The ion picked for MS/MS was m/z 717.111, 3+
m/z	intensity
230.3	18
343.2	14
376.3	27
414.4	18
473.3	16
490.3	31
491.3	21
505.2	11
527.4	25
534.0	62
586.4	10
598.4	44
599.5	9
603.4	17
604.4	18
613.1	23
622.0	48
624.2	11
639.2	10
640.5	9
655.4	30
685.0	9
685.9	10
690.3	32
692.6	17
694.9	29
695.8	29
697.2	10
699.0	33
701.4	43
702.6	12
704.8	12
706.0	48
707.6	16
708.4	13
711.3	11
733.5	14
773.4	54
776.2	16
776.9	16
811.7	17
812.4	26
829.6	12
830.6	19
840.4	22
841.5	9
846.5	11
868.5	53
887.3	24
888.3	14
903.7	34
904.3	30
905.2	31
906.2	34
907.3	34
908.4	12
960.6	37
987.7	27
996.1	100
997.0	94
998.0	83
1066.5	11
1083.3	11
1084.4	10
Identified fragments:
376.3  y1 +K[+229.1629]
733.5  y2 +K[+229.1629]
846.5  y3 +I
655.4  y7++
776.9  y9++ +LE
868.5  y11++ +LA
904.3  y12++ +A
603.4  y12+++
343.2  b1 +[+229.1629]-L
414.4  b2 +A
527.4  b3 +L
840.4  b6 +ALE
829.6  y3-NH3
598.4  b4 or y6++
841.5  b6 isotope
Peptide matches:
#1 [+229.1629]-LALALENEGYIK[+229.1629]K[+229.1629] (0.99)
Modifications: a TMT 6/10/11-plex tag on the N-terminus, a TMT 6/10/11-plex tag on K12 and a TMT 6/10/11-plex tag on K13 | Formula: C91[13C]12H172N19[15N]3O26 | Intensity explained: 21% | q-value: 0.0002 | Observed mass: 2148.311 Da

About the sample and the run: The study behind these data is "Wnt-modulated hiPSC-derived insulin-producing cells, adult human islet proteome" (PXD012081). The sample under study is from Homo sapiens. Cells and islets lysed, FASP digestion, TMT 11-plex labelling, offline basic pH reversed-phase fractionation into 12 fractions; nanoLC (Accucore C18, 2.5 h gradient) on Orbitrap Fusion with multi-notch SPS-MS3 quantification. Protease used: trypsin. Spectra were acquired by CID fragmentation; the instrument was Orbitrap Fusion. Fragment masses are of low resolution, good to about 0.5 m/z.